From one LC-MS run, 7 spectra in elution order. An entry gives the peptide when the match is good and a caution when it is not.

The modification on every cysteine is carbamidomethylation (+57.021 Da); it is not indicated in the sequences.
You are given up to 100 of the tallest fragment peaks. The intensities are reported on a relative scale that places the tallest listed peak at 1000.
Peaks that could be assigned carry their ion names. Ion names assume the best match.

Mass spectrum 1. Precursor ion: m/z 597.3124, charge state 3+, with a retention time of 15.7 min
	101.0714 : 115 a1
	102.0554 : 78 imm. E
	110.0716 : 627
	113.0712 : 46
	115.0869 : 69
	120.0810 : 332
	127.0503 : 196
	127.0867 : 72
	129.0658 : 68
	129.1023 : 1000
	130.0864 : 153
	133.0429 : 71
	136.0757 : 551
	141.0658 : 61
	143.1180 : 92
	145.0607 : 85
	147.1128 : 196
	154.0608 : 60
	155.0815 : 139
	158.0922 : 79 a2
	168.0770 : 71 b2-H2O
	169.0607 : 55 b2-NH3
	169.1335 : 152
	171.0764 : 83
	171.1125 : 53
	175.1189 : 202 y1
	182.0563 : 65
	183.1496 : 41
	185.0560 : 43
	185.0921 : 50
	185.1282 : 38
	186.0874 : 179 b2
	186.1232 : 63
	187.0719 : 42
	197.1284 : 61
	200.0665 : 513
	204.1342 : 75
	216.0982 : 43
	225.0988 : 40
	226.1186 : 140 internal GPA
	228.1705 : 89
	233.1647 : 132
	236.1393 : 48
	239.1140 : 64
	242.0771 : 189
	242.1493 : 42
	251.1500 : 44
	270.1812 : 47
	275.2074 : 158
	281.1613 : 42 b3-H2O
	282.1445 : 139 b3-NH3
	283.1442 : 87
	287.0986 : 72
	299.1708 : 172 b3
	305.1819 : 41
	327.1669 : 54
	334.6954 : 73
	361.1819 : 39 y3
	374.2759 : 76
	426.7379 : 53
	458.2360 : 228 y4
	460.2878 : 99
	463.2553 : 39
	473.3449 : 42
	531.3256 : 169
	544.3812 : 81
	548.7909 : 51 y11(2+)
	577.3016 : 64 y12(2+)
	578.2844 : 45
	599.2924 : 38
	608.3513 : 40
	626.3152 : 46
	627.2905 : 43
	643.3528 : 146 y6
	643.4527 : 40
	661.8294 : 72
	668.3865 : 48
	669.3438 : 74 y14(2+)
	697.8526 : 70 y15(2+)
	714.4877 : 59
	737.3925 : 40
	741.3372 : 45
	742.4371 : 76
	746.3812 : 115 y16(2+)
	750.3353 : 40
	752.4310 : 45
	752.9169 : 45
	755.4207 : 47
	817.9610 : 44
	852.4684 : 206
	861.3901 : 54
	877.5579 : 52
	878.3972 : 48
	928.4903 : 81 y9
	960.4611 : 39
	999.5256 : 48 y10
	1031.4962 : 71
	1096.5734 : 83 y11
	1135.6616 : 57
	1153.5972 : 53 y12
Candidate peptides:
  QGLPGPSGPAGEVGKPGER | firm, 99%
Modified residues: none | Explained intensity: 22% | Cleavages seen: 12 of 18 | Species: Homo sapiens | Measured neutral mass: 1788.915 Da | Order not fixed by the main ion series: Q1-G2, P6-S7, G11-V13, G14-K15, G17-E18

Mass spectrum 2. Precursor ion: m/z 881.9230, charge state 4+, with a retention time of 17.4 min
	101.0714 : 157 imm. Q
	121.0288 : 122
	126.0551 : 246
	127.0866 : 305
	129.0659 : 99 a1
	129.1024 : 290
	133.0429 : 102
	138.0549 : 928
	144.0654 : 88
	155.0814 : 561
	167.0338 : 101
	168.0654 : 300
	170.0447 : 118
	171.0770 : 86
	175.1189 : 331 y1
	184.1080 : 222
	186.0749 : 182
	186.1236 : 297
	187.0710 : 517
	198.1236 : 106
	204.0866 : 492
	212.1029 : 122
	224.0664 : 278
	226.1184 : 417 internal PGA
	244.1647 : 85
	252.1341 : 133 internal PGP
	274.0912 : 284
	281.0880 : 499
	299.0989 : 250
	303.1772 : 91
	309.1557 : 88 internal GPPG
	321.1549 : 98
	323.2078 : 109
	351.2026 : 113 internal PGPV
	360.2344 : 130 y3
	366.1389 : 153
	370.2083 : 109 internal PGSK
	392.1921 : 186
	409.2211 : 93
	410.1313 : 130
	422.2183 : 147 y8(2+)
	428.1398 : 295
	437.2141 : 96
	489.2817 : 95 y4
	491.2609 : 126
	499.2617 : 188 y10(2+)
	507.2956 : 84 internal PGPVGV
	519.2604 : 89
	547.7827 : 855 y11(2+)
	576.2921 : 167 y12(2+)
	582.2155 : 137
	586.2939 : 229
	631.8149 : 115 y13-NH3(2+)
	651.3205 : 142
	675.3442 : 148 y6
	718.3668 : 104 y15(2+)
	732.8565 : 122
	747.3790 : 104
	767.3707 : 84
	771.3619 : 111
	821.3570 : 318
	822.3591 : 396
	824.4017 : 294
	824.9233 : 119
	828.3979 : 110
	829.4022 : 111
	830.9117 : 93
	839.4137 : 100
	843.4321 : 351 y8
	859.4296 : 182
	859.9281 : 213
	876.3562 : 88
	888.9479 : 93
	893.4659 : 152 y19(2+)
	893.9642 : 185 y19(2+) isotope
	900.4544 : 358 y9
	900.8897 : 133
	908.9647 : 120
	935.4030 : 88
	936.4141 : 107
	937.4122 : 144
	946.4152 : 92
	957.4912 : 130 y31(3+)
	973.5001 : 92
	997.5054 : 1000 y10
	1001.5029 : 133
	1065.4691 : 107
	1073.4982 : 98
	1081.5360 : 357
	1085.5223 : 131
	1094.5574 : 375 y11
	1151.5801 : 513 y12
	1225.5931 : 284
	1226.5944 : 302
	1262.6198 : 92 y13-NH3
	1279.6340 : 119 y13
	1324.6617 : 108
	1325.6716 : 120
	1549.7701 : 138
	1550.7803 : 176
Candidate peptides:
  (+42.01)-NSGEPGAPGSKGDTGAKGEPGPVGVQGPPGPAGEEGKR | good, 90%
Modified residues: acetylation on the N-terminus | Explained intensity: 33% | Cleavages seen: 13 of 37 | Species: Homo sapiens | Measured neutral mass: 3523.663 Da | Order not fixed by the main ion series: N1-A7, P8-E19, P20-V23, G24-V25, P31-A32, G33-E34, G36-K37

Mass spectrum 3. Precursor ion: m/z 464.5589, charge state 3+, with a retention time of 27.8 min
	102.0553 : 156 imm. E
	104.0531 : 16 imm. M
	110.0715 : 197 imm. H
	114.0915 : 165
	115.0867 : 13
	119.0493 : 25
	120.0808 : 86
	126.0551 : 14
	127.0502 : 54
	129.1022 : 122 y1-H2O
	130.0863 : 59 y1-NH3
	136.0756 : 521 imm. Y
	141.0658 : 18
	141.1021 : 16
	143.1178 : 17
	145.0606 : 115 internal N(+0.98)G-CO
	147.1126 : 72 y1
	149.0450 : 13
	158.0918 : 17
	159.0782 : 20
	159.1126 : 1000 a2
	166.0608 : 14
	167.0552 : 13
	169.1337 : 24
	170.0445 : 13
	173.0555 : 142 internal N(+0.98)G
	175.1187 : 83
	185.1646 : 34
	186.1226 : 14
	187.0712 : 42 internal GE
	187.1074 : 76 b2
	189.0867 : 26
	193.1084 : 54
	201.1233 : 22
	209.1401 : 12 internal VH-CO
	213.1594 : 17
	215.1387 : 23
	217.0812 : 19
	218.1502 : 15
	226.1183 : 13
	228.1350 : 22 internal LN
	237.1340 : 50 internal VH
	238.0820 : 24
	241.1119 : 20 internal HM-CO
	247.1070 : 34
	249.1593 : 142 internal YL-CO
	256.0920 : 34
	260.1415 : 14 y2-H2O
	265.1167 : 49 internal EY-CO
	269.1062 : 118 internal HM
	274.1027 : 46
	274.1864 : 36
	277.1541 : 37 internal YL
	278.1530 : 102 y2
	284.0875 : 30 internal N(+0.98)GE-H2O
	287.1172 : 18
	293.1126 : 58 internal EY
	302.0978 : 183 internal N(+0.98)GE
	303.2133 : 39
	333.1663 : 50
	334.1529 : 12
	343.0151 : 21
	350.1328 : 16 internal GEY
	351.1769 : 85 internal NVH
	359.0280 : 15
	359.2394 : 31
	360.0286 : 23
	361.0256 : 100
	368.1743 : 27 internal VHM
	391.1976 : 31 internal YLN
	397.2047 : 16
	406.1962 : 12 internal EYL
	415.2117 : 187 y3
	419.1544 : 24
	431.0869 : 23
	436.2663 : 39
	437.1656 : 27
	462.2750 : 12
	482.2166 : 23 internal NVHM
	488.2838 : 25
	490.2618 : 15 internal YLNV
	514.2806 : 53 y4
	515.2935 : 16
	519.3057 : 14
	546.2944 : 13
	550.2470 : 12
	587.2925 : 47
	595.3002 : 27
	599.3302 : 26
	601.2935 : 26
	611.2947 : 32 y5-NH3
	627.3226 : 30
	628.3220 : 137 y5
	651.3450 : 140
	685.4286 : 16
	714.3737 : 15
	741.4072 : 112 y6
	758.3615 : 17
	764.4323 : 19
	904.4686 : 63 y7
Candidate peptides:
  SVN(+0.98)GEYLNVHMK | firm, 99%
Modified residues: deamidation on N3 | Explained intensity: 68% | Cleavages seen: 8 of 11 | Species: Homo sapiens | Measured neutral mass: 1390.655 Da | Order not fixed by the main ion series: S1-V2, N3-E5

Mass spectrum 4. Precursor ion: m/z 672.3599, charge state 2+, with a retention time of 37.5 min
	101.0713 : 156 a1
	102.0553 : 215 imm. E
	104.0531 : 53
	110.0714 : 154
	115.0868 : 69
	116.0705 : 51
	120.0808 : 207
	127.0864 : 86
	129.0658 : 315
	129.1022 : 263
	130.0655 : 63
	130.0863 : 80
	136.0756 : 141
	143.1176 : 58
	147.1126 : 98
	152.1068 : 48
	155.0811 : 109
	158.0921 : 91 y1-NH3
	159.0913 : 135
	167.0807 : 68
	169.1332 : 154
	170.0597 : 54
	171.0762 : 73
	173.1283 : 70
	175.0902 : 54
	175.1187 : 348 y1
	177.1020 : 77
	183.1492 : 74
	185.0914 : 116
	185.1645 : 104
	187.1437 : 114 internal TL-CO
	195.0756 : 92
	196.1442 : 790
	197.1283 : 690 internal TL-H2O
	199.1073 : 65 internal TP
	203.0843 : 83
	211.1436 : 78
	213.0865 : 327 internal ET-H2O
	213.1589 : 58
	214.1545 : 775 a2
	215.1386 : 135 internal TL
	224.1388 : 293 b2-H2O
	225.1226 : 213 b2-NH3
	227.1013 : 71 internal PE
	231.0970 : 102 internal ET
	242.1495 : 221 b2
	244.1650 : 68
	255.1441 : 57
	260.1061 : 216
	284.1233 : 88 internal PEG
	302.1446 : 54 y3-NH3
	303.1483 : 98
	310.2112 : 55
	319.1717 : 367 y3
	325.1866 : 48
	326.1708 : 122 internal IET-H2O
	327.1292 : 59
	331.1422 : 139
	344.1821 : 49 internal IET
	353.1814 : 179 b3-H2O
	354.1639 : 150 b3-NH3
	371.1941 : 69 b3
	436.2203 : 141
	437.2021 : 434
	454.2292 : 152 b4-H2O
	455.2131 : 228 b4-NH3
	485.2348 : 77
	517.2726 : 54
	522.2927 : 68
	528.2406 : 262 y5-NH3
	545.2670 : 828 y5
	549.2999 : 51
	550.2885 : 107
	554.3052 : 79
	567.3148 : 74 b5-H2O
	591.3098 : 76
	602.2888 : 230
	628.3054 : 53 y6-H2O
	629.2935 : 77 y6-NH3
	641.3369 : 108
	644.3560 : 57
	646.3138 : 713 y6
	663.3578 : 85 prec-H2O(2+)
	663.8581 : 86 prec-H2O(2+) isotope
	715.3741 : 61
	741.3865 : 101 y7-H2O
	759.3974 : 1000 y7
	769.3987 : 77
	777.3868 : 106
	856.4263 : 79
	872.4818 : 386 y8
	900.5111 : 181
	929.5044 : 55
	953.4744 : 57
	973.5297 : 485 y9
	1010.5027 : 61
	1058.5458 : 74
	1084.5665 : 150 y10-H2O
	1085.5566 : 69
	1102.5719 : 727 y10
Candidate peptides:
  QIETLLTPEGSR | firm, 99%
Modified residues: none | Explained intensity: 60% | Cleavages seen: 8 of 11 | Species: Homo sapiens | Measured neutral mass: 1342.705 Da | Order not fixed by the main ion series: Q1-I2, P8-E9, G10-S11

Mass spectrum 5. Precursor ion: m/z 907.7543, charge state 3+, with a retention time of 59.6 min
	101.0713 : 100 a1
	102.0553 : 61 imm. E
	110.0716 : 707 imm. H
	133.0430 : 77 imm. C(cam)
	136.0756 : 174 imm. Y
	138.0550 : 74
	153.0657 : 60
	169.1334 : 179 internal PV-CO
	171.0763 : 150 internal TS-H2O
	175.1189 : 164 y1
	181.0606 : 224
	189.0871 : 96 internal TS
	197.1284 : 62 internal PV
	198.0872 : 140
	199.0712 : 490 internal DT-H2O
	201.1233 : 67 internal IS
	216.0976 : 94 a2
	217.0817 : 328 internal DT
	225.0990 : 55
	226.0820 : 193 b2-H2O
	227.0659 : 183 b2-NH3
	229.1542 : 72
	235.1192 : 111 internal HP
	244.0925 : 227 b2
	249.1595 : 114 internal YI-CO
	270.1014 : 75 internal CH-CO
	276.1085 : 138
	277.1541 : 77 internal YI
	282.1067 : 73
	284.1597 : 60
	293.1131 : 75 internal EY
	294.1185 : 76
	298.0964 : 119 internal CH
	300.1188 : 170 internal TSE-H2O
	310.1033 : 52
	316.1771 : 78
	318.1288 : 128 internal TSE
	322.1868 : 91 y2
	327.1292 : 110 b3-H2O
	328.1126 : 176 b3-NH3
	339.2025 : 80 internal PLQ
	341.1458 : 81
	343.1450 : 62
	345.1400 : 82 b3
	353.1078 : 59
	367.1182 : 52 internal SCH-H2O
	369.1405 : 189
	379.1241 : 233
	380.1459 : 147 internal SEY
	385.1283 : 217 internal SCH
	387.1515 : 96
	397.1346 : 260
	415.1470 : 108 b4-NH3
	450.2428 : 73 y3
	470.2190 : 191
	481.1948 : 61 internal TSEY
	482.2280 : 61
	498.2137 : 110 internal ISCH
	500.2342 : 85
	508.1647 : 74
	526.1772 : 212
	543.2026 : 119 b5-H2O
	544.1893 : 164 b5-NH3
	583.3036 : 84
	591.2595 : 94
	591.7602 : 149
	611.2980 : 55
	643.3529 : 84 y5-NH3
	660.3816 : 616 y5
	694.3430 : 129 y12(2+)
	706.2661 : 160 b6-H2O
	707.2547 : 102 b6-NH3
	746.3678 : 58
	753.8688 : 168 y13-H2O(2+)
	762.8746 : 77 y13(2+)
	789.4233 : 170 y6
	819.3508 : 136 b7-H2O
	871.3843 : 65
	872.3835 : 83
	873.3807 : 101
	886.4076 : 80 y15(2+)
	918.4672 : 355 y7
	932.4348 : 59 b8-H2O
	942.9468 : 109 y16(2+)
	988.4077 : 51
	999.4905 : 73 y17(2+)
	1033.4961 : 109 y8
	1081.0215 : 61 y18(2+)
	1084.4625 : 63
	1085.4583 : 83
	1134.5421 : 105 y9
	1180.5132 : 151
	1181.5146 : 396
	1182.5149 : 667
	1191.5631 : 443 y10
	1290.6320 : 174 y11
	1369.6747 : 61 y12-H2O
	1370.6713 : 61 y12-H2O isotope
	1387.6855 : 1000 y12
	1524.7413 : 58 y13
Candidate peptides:
  QDTSEYIISCHPVGTDEEPLQFR | firm, 99%
Modified residues: only the fixed ones | Explained intensity: 68% | Cleavages seen: 18 of 22 | Species: Homo sapiens | Measured neutral mass: 2720.241 Da | Order not fixed by the main ion series: Q1-D2, S4-E5, S9-C10, P19-L20

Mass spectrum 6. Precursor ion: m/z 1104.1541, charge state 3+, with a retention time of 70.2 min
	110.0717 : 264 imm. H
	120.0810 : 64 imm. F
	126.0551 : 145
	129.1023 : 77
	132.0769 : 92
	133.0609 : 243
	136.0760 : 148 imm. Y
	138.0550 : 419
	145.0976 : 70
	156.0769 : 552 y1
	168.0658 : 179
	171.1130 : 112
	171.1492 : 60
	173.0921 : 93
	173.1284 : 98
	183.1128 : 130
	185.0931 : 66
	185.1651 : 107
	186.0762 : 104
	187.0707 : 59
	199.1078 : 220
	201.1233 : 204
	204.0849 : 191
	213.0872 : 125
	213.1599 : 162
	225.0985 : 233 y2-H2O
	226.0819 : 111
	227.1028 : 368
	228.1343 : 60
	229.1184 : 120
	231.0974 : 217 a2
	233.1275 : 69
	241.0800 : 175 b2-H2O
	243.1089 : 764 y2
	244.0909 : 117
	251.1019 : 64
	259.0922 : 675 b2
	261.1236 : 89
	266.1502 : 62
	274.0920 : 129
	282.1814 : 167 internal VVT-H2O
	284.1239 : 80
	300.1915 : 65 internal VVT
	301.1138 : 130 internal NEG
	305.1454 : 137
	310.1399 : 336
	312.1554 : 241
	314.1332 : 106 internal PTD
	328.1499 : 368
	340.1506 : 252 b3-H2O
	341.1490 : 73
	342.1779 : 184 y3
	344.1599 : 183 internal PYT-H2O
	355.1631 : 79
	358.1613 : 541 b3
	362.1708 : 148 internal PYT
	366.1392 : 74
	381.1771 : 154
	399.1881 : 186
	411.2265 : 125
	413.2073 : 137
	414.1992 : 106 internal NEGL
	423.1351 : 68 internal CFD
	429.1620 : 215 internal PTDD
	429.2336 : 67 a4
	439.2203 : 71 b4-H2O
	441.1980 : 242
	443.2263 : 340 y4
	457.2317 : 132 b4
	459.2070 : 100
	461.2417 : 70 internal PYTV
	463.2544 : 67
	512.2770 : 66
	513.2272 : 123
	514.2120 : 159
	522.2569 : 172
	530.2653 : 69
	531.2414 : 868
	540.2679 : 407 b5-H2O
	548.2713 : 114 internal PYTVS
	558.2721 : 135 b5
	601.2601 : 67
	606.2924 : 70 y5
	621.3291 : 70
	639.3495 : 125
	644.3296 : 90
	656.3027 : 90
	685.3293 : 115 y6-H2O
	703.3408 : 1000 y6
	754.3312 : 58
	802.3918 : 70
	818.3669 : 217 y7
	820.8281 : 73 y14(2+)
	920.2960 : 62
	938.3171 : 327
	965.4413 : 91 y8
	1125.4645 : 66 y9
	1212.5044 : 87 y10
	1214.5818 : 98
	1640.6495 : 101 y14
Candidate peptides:
  EEVVTVGNSVNEGLNQPTDDSCFDPYTVSH picked at isotope +1 | fair, 75%
  something else | speculative, 25%
Measured neutral mass: 3309.440 Da (M+1 peak)

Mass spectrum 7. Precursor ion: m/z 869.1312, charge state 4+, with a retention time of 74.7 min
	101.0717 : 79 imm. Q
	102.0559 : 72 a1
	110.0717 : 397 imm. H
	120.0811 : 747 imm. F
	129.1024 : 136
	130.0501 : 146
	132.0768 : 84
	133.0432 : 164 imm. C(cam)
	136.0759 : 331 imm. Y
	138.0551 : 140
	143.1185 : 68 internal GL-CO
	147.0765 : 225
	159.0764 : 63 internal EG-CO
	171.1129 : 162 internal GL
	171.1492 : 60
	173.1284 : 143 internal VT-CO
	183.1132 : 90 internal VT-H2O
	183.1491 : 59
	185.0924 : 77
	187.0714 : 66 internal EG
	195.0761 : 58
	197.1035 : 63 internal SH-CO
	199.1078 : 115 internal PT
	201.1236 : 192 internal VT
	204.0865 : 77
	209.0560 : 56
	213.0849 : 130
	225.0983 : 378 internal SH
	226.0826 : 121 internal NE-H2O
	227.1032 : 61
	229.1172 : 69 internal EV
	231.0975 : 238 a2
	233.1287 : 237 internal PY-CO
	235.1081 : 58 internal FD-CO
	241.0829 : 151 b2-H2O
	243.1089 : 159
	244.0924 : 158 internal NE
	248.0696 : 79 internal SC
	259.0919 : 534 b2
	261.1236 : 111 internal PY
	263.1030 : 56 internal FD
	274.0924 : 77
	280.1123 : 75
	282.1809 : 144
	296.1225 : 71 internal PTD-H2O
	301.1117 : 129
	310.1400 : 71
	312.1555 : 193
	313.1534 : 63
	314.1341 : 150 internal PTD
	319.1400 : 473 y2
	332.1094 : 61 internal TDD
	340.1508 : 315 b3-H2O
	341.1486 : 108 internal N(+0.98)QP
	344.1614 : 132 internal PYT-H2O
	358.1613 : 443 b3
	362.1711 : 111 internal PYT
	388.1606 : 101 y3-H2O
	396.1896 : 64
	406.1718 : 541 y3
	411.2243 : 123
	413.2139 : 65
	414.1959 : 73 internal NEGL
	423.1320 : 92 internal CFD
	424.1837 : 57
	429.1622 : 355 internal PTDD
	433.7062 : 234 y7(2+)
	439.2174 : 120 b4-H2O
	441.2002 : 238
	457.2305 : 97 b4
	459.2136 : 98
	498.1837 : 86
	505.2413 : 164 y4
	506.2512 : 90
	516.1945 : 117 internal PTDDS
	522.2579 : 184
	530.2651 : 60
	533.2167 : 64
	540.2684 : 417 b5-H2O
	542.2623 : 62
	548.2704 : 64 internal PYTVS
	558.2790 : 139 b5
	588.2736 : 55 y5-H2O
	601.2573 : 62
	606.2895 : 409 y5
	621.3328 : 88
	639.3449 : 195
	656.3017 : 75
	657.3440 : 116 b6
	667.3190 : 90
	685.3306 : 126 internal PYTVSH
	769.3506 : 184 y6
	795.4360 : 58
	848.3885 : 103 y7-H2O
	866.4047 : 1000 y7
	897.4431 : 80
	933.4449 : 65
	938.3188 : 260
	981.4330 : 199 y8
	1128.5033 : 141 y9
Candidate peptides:
  EEVVTVGNSVNEGLN(+0.98)QPTDDSCFDPYTVSHY | speculative, 25%
  EEVVTVGNSVN(+0.98)EGLNQPTDDSCFDPYTVSHY | speculative, 25%
  EEVVTVGNSVNEGLNQ(+0.98)PTDDSCFDPYTVSHY | speculative, 15%
  EEVVTVGNSVNEGLNQPTDDSCFDPYTVSHY picked at isotope +1 | speculative, 10%
  something else | speculative, 25%
Measured neutral mass: 3472.496 Da

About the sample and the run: The origin of the sample is Homo sapiens. Proteome profiling of primary human endothelial cells and fibroblasts stimulated with interleukin 1-beta, fractionated into secreted, cytoplasmic and nuclear proteins, to define cell type-specific inflammatory signatures. This dataset holds the secreted proteins (supernatant) of untreated dermal fibroblasts, in three biological replicates, each injected twice. Sample details: strain: normal human dermal fibroblasts (primary); material: cell culture supernatant (secreted proteins); treatment: untreated control; method: label-free DDA, Q Exactive. Fragmentation was done with HCD.